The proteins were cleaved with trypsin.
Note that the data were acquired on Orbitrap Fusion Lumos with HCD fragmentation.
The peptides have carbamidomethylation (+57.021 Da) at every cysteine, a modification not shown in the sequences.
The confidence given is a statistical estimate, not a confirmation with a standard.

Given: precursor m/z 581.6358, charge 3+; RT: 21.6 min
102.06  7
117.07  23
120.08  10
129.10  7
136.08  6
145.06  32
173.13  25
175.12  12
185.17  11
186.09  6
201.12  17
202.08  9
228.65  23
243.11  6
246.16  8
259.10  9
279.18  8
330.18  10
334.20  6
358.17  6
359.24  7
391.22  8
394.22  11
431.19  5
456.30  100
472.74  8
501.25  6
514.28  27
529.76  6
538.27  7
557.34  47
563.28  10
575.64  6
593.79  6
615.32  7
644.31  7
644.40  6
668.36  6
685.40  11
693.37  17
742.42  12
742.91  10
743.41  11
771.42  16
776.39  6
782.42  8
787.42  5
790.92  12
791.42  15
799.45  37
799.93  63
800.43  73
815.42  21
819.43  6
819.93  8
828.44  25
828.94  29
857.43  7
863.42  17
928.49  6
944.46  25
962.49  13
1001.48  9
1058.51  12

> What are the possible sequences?
SGGGVRPGFEGGQTPLAR
Confidence: 99%

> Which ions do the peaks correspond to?
imm E 102.06; a(2) 117.07; imm F 120.08; b(2) 145.06; y(1) 175.12; internal GQ 186.09; b(3) 202.08; y(4)++ 228.65; internal GGQ 243.11; y(2) 246.16; b(4) 259.10; y(5)++ 279.18; a(5) 330.18; y(6)-H2O++ 334.20; b(5) 358.17; y(3) 359.24; y(8)-H2O++ 391.22; internal PGFE 431.19; y(4) 456.30; b(10)++ 472.74; b(11)++ 501.25; b(6) 514.28; b(12)++ 529.76; y(5) 557.34; parent-H2O+++ 575.64; b(13)++ 593.79; y(12)++ 615.32; b(14)++ 644.31; b(8) 668.36; y(6) 685.40; y(13)++ 693.37; y(7) 742.42; y(14)++ 742.91; y(14)++ iso1 743.41; y(15)++ 771.42; y(8)-NH3 782.42; a(9) 787.42; y(16)-H2O++ 790.92; y(16)-NH3++ 791.42; y(8) 799.45; y(16)++ 799.93; y(16)++ iso1 800.43; b(9) 815.42; y(17)-H2O++ 819.43; y(17)-NH3++ 819.93; y(17)++ 828.44; y(17)++ iso1 828.94; y(9) 928.49; b(10) 944.46; b(11) 1001.48; b(12) 1058.51

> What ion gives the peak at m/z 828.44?
That's y(17)++ at m/z 828.44, in other words the last 17 residues (GGGVRPGFEGGQTPLAR), charge 2+.

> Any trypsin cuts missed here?
No missed cleavages.

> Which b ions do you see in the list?
b2, b3, b4, b5, b6, b8, b9, b10, b11, b12, b13 and b14.